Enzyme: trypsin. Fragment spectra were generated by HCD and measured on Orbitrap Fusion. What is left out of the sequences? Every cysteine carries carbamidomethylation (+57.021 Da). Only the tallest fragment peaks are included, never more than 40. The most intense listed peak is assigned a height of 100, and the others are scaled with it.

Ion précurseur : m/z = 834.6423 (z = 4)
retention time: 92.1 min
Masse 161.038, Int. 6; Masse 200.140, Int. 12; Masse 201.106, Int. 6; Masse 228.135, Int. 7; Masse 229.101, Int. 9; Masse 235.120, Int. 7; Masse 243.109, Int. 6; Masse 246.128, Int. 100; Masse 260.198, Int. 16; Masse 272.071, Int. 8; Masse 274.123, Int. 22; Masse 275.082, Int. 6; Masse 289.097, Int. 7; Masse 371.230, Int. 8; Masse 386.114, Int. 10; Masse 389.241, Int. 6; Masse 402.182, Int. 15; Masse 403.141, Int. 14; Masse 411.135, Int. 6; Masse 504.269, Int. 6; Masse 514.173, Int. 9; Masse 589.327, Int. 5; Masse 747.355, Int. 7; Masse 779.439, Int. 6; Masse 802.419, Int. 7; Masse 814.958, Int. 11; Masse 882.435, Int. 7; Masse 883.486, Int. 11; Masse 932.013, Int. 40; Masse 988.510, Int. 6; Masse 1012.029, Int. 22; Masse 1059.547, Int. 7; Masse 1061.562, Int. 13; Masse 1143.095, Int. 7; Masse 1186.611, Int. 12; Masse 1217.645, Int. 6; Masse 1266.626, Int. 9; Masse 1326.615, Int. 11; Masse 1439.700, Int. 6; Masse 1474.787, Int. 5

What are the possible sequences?
CIQCNQCSYVCPHAAIRPFLINEDELK [99%]

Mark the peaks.
| m/z | ion |
|---|---|
| 200.140 | int IN-CO |
| 228.135 | int IN |
| 235.120 | int PH |
| 243.109 | int NQ |
| 246.128 | a(2) |
| 260.198 | y(2) |
| 274.123 | b(2) |
| 275.082 | int CN |
| 289.097 | int QC |
| 371.230 | y(3)-H2O |
| 389.241 | y(3) |
| 402.182 | b(3) |
| 403.141 | int QCN |
| 411.135 | int CSY |
| 504.269 | y(4) |
| 589.327 | y(15)+++ |
| 747.355 | y(6) |
| 779.439 | y(13)++ |
| 814.958 | y(14)++ |
| 883.486 | y(15)++ |
| 932.013 | y(16)++ |
| 1012.029 | y(17)++ |
| 1061.562 | y(18)++ |
| 1143.095 | y(19)++ |
| 1186.611 | y(20)++ |
| 1217.645 | y(10) |
| 1266.626 | y(21)++ |

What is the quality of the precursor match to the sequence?
Calc. m/z 834.6412, error +1.4 ppm.

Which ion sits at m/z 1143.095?
The signal at m/z 1143.095 is annotated y(19)++: the last 19 residues (YVCPHAAIRPFLINEDELK), charge 2+.

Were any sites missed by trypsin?
Missed sites: 0.

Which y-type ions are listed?
y2, y3, y4, y6, y10, y13, y14, y15, y16, y17, y18, y19, y20 and y21.